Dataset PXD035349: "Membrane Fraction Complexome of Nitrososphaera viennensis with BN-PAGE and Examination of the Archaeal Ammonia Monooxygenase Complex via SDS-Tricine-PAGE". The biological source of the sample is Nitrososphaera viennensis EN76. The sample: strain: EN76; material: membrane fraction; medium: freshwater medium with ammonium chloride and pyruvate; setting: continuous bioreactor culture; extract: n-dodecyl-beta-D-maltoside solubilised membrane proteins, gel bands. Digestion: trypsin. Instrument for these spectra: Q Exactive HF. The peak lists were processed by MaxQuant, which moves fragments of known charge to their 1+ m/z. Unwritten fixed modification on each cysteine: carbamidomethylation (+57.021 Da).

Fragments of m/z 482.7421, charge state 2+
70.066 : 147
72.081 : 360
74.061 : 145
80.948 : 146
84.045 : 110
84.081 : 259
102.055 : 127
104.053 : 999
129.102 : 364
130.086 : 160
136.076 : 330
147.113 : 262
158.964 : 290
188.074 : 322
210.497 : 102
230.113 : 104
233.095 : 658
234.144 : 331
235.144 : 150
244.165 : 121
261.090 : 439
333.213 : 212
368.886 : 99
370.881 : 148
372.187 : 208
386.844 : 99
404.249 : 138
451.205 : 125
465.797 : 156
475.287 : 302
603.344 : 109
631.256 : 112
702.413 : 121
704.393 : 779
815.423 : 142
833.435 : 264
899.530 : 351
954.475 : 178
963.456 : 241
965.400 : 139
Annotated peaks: 147.113 -> y1 +K | 234.144 -> y2 +S | 333.213 -> y3 +V | 404.249 -> y4 +A | 475.287 -> y5 +A | 603.344 -> y6 +Q | 704.393 -> y7 +T | 833.435 -> y8 +E | 261.090 -> b2 +ME | 129.102 -> y1-18 | 130.086 -> y1-17 | 815.423 -> y8-18 | 233.095 -> a2 | 230.113 -> int. TQ | 372.187 -> int. TQAA | 72.081 -> immonium V | 74.061 -> immonium T | 84.045 -> immonium E-18 | 84.081 -> immonium K-17 | 102.055 -> immonium E | 104.053 -> immonium M
Ranked matches:
1. METQAAVSK (prob. 99%)
Modifications: none; Molecular formula: C39H69N11O15S; Calculated mass: 963.4695 Da; Precursor error: +0.1 ppm; Backbone bonds with an ion: 8 of 8; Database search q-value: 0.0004; Protein: A-type ATP synthase subunit I (atpI, A0A060HN12); Precursor neutral mass: 963.470 Da